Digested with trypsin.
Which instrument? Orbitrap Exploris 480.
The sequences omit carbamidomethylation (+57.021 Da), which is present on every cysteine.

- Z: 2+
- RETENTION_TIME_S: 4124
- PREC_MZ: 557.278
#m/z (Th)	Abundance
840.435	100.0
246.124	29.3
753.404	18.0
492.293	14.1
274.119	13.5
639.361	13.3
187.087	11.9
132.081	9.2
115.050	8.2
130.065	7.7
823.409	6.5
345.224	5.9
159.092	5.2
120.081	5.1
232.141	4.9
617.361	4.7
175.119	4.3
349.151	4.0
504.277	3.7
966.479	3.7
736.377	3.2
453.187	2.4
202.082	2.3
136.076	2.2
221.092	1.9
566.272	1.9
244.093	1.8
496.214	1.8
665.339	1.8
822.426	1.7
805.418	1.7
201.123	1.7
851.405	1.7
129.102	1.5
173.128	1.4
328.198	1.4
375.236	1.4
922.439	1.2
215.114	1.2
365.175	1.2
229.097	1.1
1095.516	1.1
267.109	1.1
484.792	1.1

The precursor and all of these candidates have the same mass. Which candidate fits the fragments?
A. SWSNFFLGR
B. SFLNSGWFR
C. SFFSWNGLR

Selected: A, SWSNFFLGR.

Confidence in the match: 0.99
Matched peaks: 120.081 (imm. F); 159.092 (imm. W); 175.119 (y1); 202.082 (internal SN); 215.114 (y2-NH3); 232.141 (y2); 246.124 (a2); 274.119 (b2); 328.198 (y3-NH3); 345.224 (y3); 349.151 (internal SNF); 492.293 (y4); 639.361 (y5); 736.377 (y6-NH3); 753.404 (y6); 822.426 (y7-H2O); 823.409 (y7-NH3); 840.435 (y7)